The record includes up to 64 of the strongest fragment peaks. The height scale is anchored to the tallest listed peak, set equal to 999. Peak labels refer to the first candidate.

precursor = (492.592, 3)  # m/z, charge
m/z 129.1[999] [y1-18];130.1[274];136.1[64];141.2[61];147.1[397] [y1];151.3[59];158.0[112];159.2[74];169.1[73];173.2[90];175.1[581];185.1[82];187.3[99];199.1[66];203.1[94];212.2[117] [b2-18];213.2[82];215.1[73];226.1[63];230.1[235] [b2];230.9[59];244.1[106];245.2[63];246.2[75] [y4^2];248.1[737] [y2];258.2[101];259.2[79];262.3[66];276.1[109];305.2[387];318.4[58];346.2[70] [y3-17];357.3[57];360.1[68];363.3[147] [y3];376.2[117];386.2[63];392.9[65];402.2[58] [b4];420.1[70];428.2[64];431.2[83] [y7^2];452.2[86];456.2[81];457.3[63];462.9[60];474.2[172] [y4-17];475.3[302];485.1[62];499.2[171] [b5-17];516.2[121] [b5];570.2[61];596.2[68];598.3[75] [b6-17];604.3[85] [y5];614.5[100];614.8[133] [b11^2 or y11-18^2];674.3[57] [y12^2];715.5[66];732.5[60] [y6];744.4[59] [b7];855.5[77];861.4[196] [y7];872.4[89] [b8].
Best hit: KTGDNVEQIKDTK, probability 99%
Modifications: none | Elemental formula: C61H106N18O24 | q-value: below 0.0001 | Source protein: Prolycopene isomerase (crtISO, A0A2D2AH26) | Protein's organism: Prymnesium parvum | Measured neutral mass: 1474.754 Da

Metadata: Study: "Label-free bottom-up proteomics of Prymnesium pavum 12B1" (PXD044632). organism=Prymnesium parvum. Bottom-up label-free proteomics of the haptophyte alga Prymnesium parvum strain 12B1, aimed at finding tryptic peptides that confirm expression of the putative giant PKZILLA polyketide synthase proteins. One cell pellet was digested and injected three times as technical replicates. Sample details: strain: 12B1; material: lyophilized cell pellet; extract: tryptic peptides (urea/SDS lysate). The sample was digested using trypsin. Note that the data were acquired on Orbitrap Fusion with HCD fragmentation. MS2 resolution: low (0.5 m/z tolerance).